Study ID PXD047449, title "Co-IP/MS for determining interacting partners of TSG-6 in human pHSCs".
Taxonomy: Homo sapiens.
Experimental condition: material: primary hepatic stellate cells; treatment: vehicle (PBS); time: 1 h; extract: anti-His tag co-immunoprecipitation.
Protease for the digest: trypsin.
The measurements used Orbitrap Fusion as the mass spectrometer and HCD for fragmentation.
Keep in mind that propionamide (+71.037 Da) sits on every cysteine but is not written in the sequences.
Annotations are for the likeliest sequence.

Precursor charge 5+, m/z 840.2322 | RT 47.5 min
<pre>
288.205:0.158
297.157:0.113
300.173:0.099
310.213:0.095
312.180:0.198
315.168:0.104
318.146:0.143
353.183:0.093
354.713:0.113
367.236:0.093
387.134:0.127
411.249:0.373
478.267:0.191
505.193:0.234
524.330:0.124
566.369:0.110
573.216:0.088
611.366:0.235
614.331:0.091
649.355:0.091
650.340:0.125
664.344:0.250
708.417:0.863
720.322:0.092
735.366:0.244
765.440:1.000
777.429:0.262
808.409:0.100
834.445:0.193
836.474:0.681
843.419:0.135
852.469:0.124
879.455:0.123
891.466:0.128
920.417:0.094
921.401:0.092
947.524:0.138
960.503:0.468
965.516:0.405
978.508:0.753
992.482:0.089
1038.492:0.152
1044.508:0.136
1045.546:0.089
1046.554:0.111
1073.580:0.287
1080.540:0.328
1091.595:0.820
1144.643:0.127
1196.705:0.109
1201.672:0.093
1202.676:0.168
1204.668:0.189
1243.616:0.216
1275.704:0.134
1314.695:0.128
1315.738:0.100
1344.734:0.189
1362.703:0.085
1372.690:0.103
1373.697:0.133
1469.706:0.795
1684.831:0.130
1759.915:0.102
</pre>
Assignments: {"y2 +HR": 312.180, "y3 +V": 411.249, "y4 +I": 524.330, "y5 +S": 611.366, "y6 +P": 708.417, "y6++": 354.713, "y7 +G": 765.440, "y8 +A": 836.474, "y9 +E": 965.516, "y10 +D": 1080.540, "y11 +Y": 1243.616, "y13 +PE": 1469.706, "y13++": 735.366, "y15 +SK": 1684.831, "y17++ +WI": 992.482, "b4": 478.267, "b5 +W": 664.344, "b6 +I": 777.429, "b7 +G": 834.445, "b8 +G": 891.466, "b9 +S": 978.508, "b10 +I": 1091.595, "b11 +L": 1204.668, "b12 +A": 1275.704, "y9-H2O": 947.524, "b9-H2O": 960.503, "b10-H2O": 1073.580, "b13-H2O": 1344.734, "int WI": 300.173, "int IGGS": 315.168, "int PEYD": 505.193}
Suggested sequence: KYSVWIGGSILASLSTFQQM[Oxidation]WISKPEYDEAGPSIVHR
Confidence: 0.99
Also possible: n/a
Mods: oxidation on M20; Formula: C192H290N48O56S; Intensity explained: 73%; Stretches of unproven order: K1-V4, S13-M20, W21-I22, S23-K24, P25-E26, H36-R37